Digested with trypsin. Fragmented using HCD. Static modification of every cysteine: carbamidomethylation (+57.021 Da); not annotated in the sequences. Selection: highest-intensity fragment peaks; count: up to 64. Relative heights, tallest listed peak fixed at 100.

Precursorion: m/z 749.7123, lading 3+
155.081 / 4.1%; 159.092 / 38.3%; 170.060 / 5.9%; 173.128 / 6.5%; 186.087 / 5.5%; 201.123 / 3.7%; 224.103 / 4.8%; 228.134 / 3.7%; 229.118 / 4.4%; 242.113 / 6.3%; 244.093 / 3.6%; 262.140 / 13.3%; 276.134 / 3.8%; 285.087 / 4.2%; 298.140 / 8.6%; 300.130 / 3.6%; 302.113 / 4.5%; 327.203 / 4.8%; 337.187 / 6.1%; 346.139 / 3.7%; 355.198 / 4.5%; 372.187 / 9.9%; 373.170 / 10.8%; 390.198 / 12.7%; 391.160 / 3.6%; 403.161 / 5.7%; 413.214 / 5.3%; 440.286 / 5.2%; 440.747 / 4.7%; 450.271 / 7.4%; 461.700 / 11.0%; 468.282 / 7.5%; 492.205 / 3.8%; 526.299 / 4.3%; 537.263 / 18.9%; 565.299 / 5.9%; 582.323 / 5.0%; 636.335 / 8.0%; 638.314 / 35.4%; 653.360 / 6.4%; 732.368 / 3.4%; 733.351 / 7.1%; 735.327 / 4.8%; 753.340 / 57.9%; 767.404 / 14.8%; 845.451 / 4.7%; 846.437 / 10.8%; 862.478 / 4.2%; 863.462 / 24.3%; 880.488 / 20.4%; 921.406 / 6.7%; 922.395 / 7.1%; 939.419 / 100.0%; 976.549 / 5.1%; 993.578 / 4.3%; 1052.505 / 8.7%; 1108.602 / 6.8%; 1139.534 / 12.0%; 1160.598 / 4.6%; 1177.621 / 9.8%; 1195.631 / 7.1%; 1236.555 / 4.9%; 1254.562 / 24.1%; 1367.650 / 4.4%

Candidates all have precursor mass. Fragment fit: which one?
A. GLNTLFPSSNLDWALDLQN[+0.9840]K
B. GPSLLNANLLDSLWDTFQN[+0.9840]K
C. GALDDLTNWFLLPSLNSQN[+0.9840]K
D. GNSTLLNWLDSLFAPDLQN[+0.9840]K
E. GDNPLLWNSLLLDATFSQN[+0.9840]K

Candidate B. The number of matched b and y ions is 2 for A, 21 for B, 2 for C, 2 for D and 2 for E.

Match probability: 99%
Fragment annotation: 155.081 [b2], 159.092 [imm. W], 173.128 [int SL-CO], 186.087 [int NA], 201.123 [int SL], 224.103 [b3-H2O], 228.134 [int LN], 229.118 [int LD], 242.113 [b3], 244.093 [int QN[+0.9840]], 262.140 [y2], 276.134 [int FQ], 300.130 [int NAN], 302.113 [int WD], 327.203 [a4], 337.187 [b4-H2O], 355.198 [b4], 372.187 [y3-H2O], 373.170 [y3-NH3], 390.198 [y3], 391.160 [int FQN[+0.9840]], 403.161 [int WDT], 413.214 [int LNAN], 440.286 [a5], 450.271 [b5-H2O], 461.700 [y7-NH3(2+)], 468.282 [b5], 492.205 [int DTFQ], 537.263 [y4], 565.299 [b6-NH3], 582.323 [b6], 636.335 [b7-NH3], 638.314 [y5], 653.360 [b7], 735.327 [y6-H2O], 753.340 [y6], 767.404 [b8], 862.478 [b9-H2O], 863.462 [b9-NH3], 880.488 [b9], 921.406 [y7-H2O], 922.395 [y7-NH3], 939.419 [y7], 976.549 [b10-NH3], 993.578 [b10], 1052.505 [y8], 1108.602 [b11], 1139.534 [y9], 1177.621 [b12-H2O], 1195.631 [b12], 1236.555 [y10-H2O], 1254.562 [y10], 1367.650 [y11]